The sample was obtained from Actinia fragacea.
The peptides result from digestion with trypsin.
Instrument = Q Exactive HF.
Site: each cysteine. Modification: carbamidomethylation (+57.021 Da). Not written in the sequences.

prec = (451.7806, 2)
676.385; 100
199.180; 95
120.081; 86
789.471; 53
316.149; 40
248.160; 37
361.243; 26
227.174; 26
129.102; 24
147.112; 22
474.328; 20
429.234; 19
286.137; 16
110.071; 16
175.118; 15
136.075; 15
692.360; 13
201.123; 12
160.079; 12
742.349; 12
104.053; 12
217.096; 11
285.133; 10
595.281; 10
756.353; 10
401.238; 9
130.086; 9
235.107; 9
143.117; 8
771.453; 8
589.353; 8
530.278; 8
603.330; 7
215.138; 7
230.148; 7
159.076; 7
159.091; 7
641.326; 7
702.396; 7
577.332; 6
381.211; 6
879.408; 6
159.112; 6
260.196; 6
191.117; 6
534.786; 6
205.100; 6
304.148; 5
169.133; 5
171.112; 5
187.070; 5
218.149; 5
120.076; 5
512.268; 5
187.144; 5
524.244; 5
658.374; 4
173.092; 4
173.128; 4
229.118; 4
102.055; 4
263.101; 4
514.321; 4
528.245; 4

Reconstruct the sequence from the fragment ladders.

Given a precursor m/z of 451.7806 and a charge of 2+, the neutral mass equals 901.547 Da.

y ions in order from the C-terminus, measured from water plus a proton (19.018):
y1 147.112: +128.094 = K
y2 248.160: +101.048 = T
y3 361.243: +113.083 = L/I
y4 474.328: +113.085 = L/I
y5 589.353: +115.025 = D
y6 676.385: +87.032 = S
y7 789.471: +113.086 = L/I
From the last y ion to the whole peptide (MH+): 113.08 = L/I

b series read N-terminus first; origin at a proton (1.007):
b2 227.174: +226.167 = tentatively L/I + L/I
b4 429.234: +202.060 = a gap that could be A + M, or D + S

Matched to ILSDILTK, 901.548 Da calc. These steps cannot tell L from I.

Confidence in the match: 99%
Annotation: 129.10: y1-H2O | 130.09: y1-NH3 | 147.11: y1 | 173.13: LS-CO internal | 187.14: LT-CO internal | 199.18: a2 | 201.12: LS internal | 215.14: LT internal | 227.17: b2 | 229.12: DI internal | 230.15: y2-H2O | 248.16: y2 | 316.15: LSD internal | 361.24: y3 | 401.24: a4 | 429.23: b4 | 474.33: y4 | 589.35: y5 | 658.37: y6-H2O | 676.39: y6 | 771.45: y7-H2O | 789.47: y7